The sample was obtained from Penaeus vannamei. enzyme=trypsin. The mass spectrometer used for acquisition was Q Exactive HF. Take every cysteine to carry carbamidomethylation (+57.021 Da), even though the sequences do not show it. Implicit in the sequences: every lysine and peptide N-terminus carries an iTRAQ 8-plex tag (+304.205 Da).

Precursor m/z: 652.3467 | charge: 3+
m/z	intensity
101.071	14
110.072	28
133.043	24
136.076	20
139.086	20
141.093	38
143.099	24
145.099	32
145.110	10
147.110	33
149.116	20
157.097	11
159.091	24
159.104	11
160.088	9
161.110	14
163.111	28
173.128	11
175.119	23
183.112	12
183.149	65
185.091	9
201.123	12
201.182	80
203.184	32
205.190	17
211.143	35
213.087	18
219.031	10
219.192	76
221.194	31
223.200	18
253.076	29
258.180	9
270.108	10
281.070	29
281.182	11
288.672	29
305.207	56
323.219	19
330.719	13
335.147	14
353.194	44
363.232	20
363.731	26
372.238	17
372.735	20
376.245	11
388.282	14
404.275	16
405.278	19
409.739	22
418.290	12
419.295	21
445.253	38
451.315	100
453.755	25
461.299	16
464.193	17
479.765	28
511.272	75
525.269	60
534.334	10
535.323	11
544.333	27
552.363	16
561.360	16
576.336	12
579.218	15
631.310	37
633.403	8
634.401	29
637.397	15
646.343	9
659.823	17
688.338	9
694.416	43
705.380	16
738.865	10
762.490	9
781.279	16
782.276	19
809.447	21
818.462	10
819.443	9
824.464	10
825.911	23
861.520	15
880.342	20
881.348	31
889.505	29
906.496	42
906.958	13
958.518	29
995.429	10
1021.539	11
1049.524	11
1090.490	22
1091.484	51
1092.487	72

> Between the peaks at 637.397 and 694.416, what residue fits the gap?
For a gap of 57.019, the match is glycine (G), with residue mass 57.021.

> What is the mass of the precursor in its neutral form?
Take the m/z, subtract 1.00728, multiply what remains by 3, and you get 1954.018 Da.

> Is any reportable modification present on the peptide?
Modifications to report: none.

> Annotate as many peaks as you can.
451.32,y1 +K
637.40,y2 +W
694.42,y3 +G
809.45,y4 +D
906.50,y5 +P
453.76,y5(2+)
576.34,b2 +RD
288.67,b2(2+)
705.38,b3 +E
353.19,b3(2+)
818.46,b4 +I
409.74,b4(2+)
889.51,b5 +A
445.25,b5(2+)
1049.52,b6 +C
525.27,b6(2+)
631.31,b8(2+) +PD
659.82,b9(2+) +G
738.87,y10-H2O(2+)
1021.54,a6
646.34,precursor-H2O(3+)
270.11,int(PDG)
133.04,C(cam) immonium
159.09,W immonium

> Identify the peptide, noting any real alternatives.
RDEIACPDGWK, 0.99

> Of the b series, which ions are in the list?
b2, b3, b4, b5, b6, b8 and b9.